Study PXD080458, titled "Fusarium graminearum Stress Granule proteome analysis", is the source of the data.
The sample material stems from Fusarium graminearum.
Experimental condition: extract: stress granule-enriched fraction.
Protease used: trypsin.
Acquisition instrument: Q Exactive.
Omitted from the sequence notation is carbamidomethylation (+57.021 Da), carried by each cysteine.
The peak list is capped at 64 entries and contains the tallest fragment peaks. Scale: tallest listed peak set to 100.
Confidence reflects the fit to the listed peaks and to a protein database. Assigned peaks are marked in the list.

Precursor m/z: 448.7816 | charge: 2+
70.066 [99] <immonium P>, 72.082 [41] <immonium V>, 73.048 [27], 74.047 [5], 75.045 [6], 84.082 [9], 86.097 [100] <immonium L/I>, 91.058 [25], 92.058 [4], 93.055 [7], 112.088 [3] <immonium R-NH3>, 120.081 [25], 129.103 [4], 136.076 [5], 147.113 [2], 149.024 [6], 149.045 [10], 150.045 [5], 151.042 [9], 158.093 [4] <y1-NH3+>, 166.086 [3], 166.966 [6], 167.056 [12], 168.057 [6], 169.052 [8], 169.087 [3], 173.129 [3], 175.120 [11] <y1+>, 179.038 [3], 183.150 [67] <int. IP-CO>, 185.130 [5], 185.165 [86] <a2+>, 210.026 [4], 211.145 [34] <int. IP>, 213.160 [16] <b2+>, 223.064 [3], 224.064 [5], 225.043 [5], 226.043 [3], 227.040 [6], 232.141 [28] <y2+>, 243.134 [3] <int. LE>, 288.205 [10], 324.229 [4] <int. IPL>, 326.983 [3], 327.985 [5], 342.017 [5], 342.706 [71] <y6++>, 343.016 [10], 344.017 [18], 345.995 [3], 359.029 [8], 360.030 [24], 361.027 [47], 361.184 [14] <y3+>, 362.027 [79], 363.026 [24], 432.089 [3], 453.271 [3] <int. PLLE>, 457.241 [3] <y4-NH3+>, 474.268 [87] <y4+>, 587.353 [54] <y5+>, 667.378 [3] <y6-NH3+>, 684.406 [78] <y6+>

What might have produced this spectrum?
VIPLLEGR (prob. 0.99)

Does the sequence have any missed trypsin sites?
There are none.

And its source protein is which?
Methyltransferase type 11 domain-containing protein (FUG_LOCUS35077, A0A2H3FJC3, Gibberella zeae), residues 74 to 81.

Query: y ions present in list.
y1, y2, y3, y4, y5 and y6.